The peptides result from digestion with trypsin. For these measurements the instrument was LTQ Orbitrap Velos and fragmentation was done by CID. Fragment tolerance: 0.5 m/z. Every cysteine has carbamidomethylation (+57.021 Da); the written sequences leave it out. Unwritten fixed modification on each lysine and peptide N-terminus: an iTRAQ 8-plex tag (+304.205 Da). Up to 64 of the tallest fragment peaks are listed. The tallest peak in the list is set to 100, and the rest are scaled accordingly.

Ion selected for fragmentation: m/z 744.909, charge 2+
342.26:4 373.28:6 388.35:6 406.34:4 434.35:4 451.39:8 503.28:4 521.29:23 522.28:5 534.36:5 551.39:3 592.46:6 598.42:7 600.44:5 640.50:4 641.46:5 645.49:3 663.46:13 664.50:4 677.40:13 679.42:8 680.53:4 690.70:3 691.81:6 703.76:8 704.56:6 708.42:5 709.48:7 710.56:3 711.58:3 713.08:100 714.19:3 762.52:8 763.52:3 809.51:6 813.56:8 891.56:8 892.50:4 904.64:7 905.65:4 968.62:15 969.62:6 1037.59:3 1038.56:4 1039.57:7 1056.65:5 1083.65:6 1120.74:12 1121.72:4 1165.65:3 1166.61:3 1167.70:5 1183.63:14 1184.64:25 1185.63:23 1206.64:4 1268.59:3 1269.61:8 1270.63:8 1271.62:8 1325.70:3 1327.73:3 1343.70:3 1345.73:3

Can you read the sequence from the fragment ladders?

With a charge of 2+, the precursor at m/z 744.909 amounts to 1487.803 Da as a neutral molecule.

In the y series, reading runs from the C-terminus and begins at water plus a proton (19.018):
y1 451.39: +432.37 = K(+304.21)
y2 598.42: +147.03 = tentatively F, or M(+15.99)
y ion 968.62: +370.20 = a gap of unknown composition
y ion 1083.65: +115.03 = D
Taking the last y ion from MH+ leaves 405.16 = T with the terminal +304.21

The b series is read from the N-terminus and starts from a proton (1.007):
b1 406.34: +405.33 = T with the terminal +304.21
b2 521.29: +114.95 = D
b3 592.46: +71.17 = A
b4 663.46: +71.00 = A
b5 762.52: +99.06 = V
b6 891.56: +129.04 = E
b7 1038.56: +147.00 = tentatively F, or M(+15.99)
Gap from the last b ion to MH+ - H2O: 432.24 = K(+304.21)

Reading, N- to C-terminus: TDAAVE<147.00>K (unresolved stretches are given as masses).

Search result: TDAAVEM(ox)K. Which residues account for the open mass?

- M(ox): calculated 147.035, observed 147.00
Calculated mass 1487.812 Da; observed 1487.803 Da.

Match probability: 99%
Annotated peaks: 451.39 y1 | 598.42 y2 | 968.62 y6 | 1083.65 y7 | 406.34 b1 | 521.29 b2 | 592.46 b3 | 663.46 b4 | 762.52 b5 | 891.56 b6 | 1038.56 b7 | 434.35 y1-NH3 | 709.48 y3-H2O | 809.51 y4-NH3 | 503.28 b2-H2O | 645.49 b4-H2O | 522.28 b2 M+1 | 664.50 b4 M+1 | 710.56 y3-H2O M+1 | 763.52 b5 M+1 | 892.50 b6 M+1 | 969.62 y6 M+1